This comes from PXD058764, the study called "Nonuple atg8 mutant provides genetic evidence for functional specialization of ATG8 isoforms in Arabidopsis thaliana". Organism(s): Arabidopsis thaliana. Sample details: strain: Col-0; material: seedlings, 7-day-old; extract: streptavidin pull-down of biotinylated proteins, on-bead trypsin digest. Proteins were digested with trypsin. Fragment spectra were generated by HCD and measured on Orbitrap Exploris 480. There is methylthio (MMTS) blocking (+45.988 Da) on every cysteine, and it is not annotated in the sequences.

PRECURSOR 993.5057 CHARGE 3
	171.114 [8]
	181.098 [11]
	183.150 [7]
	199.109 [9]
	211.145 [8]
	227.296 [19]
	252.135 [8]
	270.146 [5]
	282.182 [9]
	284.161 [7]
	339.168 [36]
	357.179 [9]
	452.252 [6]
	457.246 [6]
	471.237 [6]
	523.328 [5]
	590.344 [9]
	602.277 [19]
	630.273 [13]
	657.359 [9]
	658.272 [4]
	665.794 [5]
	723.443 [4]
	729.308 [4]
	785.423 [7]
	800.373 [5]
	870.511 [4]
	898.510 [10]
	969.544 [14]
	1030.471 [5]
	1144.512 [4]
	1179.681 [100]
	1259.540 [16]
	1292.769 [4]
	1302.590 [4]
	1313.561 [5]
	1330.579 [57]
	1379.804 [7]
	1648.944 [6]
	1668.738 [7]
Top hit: AVYHMPTTENDAPTASIPLALQSLFYK (99%)
Chemical formula: C136H208N32O41S; Bond coverage: 16 of 26; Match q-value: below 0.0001; Neutral mass: 2977.495 Da; Residues whose order the peaks leave open: A1-V2, Y3-H4, P6-T7, T8-E9, P13-A15, P18-L19, S23-L24, F25-K27
Ions assigned: 171.114 b2, 181.098 int(PT-H2O), 183.150 int(IP-CO), 199.109 int(PT), 211.145 int(IP), 252.135 int(APT-H2O), 270.146 int(APT), 282.182 int(PLA), 357.179 int(PTAS), 457.246 y3, 471.237 b4, 523.328 int(PLALQ), 590.344 y10²⁺, 602.277 b5, 630.273 b11²⁺, 657.359 y5, 658.272 int(PTTEND), 665.794 b12²⁺, 785.423 y6, 800.373 b7, 898.510 y7, 969.544 y8, 1030.471 b9, 1144.512 b10, 1179.681 y10, 1259.540 b11, 1292.769 y11, 1302.590 a12, 1313.561 b12-NH3, 1330.579 b12, 1379.804 y12, 1648.944 y15, 1668.738 b16-H2O